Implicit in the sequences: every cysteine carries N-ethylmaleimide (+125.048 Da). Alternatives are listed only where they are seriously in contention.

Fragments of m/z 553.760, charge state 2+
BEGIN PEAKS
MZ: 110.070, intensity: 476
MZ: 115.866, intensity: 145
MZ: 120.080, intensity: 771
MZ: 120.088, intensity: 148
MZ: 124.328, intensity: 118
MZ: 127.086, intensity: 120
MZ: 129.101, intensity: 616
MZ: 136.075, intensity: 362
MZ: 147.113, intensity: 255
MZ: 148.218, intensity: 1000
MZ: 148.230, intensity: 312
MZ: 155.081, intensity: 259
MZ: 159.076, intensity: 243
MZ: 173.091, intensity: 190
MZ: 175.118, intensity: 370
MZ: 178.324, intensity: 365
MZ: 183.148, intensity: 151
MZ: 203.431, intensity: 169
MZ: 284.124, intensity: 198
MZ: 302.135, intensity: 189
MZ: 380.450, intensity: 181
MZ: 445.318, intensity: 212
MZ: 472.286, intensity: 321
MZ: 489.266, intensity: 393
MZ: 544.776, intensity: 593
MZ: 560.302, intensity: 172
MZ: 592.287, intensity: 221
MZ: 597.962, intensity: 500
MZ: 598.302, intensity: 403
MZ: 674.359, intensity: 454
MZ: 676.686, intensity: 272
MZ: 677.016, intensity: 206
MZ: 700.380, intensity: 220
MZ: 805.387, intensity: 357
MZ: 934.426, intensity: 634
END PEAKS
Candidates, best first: {"ATEMNAGLDGK": 0.99}
Monoisotopic mass: 1105.5074 Da
Precursor neutral mass: 1105.505 Da
Cleavage: one end was not made by the enzyme
Interpreted peaks:
y1-H2O: 129.101
y1: 147.113
b2-H2O: 155.081
b2: 173.091
b3-H2O: 284.124
b3: 302.135
y5: 489.266
y6: 560.302
y8: 805.387
y9: 934.426

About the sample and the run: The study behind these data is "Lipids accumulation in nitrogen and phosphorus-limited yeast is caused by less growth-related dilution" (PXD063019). The study's record names Yarrowia lipolytica and Rhodotorula toruloides. Conditions of this sample: strain: IFO0880; material: cells; method: label-free data-dependent acquisition, Orbitrap Fusion Lumos. The peptides come from proteins digested with trypsin. These are HCD spectra.